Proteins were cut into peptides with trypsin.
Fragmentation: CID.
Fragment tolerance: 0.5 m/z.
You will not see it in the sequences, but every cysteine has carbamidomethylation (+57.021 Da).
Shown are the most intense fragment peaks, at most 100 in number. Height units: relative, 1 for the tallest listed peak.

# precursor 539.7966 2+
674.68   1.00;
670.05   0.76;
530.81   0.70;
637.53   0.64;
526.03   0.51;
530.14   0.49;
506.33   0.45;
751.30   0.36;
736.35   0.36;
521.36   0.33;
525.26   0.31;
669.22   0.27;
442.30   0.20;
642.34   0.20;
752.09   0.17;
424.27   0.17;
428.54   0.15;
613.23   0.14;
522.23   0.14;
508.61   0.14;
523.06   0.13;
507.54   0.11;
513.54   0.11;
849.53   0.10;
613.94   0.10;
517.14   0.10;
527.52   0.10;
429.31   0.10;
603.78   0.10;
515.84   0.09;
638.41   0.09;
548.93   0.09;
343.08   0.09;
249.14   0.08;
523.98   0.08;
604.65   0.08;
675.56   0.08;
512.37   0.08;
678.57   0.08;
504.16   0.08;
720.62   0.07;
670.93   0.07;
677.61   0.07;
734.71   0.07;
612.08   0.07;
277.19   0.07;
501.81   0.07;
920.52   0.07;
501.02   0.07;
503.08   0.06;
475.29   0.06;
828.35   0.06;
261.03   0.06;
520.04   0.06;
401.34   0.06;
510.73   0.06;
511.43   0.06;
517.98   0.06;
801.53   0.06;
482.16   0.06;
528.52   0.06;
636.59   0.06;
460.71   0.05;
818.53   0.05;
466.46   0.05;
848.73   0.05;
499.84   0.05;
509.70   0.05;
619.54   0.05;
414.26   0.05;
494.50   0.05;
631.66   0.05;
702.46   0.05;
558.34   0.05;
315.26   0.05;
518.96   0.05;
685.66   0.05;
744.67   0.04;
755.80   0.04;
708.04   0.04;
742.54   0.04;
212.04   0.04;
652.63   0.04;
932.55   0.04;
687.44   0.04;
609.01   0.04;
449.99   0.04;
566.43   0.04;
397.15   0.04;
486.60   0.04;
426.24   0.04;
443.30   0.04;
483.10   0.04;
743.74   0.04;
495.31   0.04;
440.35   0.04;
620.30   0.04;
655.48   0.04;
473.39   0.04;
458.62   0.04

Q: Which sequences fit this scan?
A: GTALVNVYNK [almost certain]

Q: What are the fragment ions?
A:
530.81: precursor-H2O^2+
637.53: y5
506.33: y4-NH3
736.35: y6
442.30: b5
424.27: y3
849.53: y7
920.52: y8
801.53: b8-NH3
818.53: b8
315.26: a4
212.04: b3-H2O
932.55: b9
443.30: b5 13C
655.48: b7

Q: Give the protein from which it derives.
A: Chaperonin GroEL (groEL, P28598), residues 414 to 423.

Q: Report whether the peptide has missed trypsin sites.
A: No site was missed.